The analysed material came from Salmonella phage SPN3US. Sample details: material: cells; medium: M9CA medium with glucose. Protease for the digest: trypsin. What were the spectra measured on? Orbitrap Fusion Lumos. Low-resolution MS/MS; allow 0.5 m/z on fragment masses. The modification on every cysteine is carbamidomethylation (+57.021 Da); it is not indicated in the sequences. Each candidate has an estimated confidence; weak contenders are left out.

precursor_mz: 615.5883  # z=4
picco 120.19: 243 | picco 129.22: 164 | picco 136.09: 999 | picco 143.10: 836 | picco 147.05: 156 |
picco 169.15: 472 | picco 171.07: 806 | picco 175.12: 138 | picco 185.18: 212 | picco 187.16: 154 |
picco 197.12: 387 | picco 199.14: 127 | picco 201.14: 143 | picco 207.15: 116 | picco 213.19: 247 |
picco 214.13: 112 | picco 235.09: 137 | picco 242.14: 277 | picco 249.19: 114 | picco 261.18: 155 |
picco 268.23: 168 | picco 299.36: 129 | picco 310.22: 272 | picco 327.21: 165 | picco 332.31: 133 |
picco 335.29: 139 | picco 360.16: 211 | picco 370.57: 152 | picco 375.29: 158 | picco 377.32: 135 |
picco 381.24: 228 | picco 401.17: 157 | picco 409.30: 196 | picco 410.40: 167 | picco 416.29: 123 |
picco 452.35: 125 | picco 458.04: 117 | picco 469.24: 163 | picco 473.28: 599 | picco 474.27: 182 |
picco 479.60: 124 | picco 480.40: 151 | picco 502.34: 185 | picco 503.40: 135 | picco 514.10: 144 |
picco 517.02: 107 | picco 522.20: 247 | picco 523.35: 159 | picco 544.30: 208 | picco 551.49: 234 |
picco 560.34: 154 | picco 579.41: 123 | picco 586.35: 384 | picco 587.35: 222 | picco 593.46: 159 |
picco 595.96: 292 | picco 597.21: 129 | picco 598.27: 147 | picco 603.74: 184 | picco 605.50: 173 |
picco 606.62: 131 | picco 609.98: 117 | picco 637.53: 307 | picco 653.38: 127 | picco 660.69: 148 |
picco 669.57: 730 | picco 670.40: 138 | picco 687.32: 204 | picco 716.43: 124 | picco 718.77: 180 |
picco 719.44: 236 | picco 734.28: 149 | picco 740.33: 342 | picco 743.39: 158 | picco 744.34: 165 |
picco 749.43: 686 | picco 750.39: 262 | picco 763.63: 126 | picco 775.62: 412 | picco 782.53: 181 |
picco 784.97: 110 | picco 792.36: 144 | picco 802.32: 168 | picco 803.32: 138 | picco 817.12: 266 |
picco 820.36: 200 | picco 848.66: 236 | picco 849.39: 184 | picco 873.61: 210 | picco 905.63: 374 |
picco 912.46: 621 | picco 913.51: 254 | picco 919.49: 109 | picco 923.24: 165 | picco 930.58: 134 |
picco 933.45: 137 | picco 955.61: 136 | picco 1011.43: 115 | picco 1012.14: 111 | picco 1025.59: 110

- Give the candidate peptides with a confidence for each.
  AVAPVLVLM(+15.99)LVM(+15.99)ASIANHQHGQK
Chance of being right: 0.99

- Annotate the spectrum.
  a2 143.10, y1 147.05, b2 171.07, b3 242.14, y3 332.31, y4 469.24, b6 551.49, y11²⁺ 595.96, y5 597.21, y12²⁺ 669.57, y13²⁺ 718.77, y6 734.28, y20³⁺ 740.33, b8 763.63, y14²⁺ 775.62, y16²⁺ 905.63, y8 919.49, y18²⁺ 1011.43